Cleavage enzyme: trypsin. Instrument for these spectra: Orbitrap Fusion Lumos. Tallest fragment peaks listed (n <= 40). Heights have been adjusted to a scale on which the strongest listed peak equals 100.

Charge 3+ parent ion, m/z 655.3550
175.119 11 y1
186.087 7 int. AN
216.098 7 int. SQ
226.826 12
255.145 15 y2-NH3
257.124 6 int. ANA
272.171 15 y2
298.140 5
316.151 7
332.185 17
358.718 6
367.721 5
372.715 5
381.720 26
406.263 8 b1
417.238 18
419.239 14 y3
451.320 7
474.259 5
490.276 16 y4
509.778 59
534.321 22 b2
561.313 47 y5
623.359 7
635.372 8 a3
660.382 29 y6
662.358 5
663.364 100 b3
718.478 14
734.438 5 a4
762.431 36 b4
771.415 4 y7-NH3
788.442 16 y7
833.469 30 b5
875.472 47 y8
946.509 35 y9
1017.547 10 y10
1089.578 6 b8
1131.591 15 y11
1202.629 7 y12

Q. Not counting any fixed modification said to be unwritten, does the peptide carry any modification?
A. Yes, the peptide bears a TMTpro tag on the N-terminus.

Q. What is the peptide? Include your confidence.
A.
1. [+304.2071]-TQEVANAASQVAAFPR | almost certain

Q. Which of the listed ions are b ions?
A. b1, b2, b3, b4, b5 and b8.

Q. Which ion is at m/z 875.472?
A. The peak at m/z 875.472 is y8: the last 8 residues (SQVAAFPR), charge 1+.